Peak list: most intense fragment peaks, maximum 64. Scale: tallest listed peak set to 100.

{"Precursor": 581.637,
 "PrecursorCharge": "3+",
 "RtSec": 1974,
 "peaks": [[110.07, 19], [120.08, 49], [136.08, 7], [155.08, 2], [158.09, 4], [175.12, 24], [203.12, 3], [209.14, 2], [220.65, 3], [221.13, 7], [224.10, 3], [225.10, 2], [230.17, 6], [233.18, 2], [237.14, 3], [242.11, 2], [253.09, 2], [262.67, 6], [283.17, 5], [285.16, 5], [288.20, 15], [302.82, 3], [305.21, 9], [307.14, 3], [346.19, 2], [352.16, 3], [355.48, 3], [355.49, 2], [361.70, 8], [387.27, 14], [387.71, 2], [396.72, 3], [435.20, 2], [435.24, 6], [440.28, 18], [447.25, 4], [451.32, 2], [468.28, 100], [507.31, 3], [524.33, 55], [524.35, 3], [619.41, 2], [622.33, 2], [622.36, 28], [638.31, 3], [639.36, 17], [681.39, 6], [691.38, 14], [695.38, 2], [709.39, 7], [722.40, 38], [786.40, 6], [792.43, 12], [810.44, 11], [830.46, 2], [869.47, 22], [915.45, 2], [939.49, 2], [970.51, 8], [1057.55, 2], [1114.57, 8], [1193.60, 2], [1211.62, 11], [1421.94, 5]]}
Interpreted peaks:
  175.12 y1
  288.20 y2
  387.27 y3
  524.33 y4
  262.67 y4^2
  639.36 y5
  786.40 y6
  638.31 y11^2
  468.28 b1
  622.36 b3
  709.39 b4
  810.44 b5
  158.09 y1-17
  507.31 y4-17
  622.33 y5-17
  722.40 y6-64
  869.47 y7-64
  915.45 y7-18
  970.51 y8-64
  1057.55 y9-64
  1114.57 y10-64
  1211.62 y11-64
  691.38 b4-18
  792.43 b5-18
  939.49 b6-18
  440.28 a1
  681.39 a4
  155.08 int PG
  209.14 int HV-28
  224.10 int PGS-18
  225.10 int DH-28
  237.14 int HV
  242.11 int PGS
  253.09 int DH
  352.16 int DHV
  110.07 immonium H
  120.08 immonium F
  136.08 immonium Y
  305.21 whole tag
Best candidate: [+304.2071]-YPGSTFM[+15.9949]DHVLR
Match probability: 99%
Mods: a TMTpro tag on the N-terminus and oxidation on M7
Chemical formula: C72[13C]7H120N18[15N]2O22S
Monoisotopic mass: 1741.8782 Da
Cleavages seen: 10 of 11
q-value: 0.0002
Protein: ATP-citrate synthase (Acly, Q91V92)
Protein positions: 682-693
Species: Mus musculus
Residues the ladder does not order: P2-G3

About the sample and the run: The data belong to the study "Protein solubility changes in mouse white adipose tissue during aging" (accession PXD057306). Taxon: Mus musculus. Experimental condition: run type: fraction series; material: white adipose tissue; fraction: basic pH reverse phase fraction 34. Cleavage enzyme: trypsin. The mass spectrometer used was Q Exactive HF, with HCD as the fragmentation method.